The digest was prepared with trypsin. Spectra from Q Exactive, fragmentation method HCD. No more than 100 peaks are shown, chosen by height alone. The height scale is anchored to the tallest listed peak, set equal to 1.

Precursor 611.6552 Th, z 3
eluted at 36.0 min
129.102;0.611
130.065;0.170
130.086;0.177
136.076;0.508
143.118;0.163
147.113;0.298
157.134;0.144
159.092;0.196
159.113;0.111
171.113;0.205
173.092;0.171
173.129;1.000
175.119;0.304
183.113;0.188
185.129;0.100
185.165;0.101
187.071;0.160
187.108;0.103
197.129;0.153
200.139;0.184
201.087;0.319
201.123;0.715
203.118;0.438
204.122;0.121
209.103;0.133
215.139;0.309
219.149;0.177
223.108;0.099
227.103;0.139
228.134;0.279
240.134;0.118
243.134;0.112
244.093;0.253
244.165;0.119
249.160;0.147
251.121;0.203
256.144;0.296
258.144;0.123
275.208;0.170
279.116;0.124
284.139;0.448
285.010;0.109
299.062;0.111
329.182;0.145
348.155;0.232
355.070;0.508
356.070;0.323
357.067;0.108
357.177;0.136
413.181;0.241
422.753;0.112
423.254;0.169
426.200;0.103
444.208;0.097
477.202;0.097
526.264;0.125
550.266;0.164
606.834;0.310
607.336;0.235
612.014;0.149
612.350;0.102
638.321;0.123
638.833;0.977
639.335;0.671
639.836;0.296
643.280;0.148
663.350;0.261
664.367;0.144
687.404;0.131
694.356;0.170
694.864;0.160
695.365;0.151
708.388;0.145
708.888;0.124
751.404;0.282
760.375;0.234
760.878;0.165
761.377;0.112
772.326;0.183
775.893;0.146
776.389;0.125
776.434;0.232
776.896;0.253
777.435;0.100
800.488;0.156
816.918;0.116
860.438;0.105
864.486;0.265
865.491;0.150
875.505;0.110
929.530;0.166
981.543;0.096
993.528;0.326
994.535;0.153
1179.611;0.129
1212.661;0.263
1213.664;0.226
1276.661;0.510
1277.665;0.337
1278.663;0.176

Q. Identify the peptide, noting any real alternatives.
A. ISLGGEPWELSEM(ox)IKK
Assignment confidence: confident

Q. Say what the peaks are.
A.
* 173.129 = a2
* 638.833 = y10^2
* 201.123 = b2
* 639.335 = y10^2 13C
* 129.102 = y1-H2O
* 1276.661 = y10
* 1277.665 = y10 13C
* 993.528 = y8
* 606.834 = y10-CH4SO^2
* 147.113 = y1
* 639.836 = y10^2 13C2
* 751.404 = y6
* 228.134 = internal LGG
* 864.486 = y7
* 1212.661 = y10-CH4SO
* 244.093 = internal GGE
* 413.181 = internal EPW
* 607.336 = y10-CH4SO^2 13C
* 760.375 = y13^2
* 1213.664 = y10-CH4SO 13C
* 159.092 = imm(W)
* 183.113 = b2-H2O
* 130.086 = y1-NH3
* 1278.663 = y10 13C2
* 275.208 = y2
* 694.356 = y11-H2O^2
* 929.530 = y8-CH4SO
* 760.878 = y13^2 13C
* 694.864 = y11-H2O^2 13C
* 800.488 = y7-CH4SO
* 994.535 = y8 13C
* 695.365 = y11-H2O^2 13C2
* 865.491 = y7 13C
* 664.367 = y5
* 357.177 = internal LGGE
* 687.404 = y6-CH4SO
* 1179.611 = y9
* 526.264 = internal PWEL
* 258.144 = internal SLG
* 240.134 = internal SLG-H2O
* 816.918 = y14^2
* 761.377 = y13^2 13C2
* 860.438 = y15^2
* 477.202 = internal LSEM(ox)
Likely also present: AEFVIISGAGMK (2+, m/z 611.83): b2 201.087, b3 348.155, y6 550.266, y7 663.350, y8 776.434, y9 875.505